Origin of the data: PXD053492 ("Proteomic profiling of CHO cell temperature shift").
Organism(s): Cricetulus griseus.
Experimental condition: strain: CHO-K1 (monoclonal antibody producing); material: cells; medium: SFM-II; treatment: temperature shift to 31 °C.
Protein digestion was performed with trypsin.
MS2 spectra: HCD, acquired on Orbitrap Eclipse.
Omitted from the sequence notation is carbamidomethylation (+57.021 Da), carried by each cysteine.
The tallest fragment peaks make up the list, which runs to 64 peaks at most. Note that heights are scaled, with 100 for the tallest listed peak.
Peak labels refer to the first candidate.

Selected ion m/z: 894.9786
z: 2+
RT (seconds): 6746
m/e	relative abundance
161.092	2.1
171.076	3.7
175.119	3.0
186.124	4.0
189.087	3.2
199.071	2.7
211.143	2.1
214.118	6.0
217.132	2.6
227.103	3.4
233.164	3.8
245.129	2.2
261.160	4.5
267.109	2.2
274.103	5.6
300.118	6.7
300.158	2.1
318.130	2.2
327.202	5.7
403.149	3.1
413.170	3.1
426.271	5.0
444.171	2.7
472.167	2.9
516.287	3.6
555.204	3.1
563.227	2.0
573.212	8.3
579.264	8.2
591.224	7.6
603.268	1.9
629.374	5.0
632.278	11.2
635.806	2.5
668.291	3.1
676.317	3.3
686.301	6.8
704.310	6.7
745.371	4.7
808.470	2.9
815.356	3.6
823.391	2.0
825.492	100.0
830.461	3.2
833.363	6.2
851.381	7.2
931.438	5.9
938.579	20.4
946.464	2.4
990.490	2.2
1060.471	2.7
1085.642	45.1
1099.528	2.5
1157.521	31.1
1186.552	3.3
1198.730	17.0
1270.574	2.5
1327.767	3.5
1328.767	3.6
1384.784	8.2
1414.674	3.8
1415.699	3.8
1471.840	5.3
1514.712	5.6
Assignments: 175.119 (y1), 516.287 (y4), 629.374 (y5), 825.492 (y7), 938.579 (y8), 1085.642 (y9), 1198.730 (y10), 1327.767 (y11), 1384.784 (y12), 1471.840 (y13), 189.087 (b2), 318.130 (b3), 591.224 (b6), 704.310 (b7), 851.381 (b8), 808.470 (y7-NH3), 171.076 (b2-H2O), 300.118 (b3-H2O), 444.171 (b5-H2O), 573.212 (b6-H2O), 686.301 (b7-H2O), 833.363 (b8-H2O), 946.464 (b9-H2O), 161.092 (a2), 563.227 (a6), 676.317 (a7), 211.143 (internal IP), 233.164 (internal IF-CO), 261.160 (internal IF), 274.103 (internal ESG), 300.158 (internal GEI), 327.202 (internal VLN), 403.149 (internal ESGE), 1328.767 (y11 iso1)
Proposed peptide: TSESGEIFIPVLNINR
Probability correct: 0.99
Next best: none found
Modifications: none
Chemical formula: C79H129N21O26
Calculated monoisotopic mass: 1787.9418 Da
Precursor mass error: +0.5 ppm
Intensity explained: 69%
Cleavages seen: 11 of 15
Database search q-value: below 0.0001
Protein match: Exopolyphosphatase PRUNE1 (Prune1, G3H2Y2)
Location: 45-60
Organism: Cricetulus griseus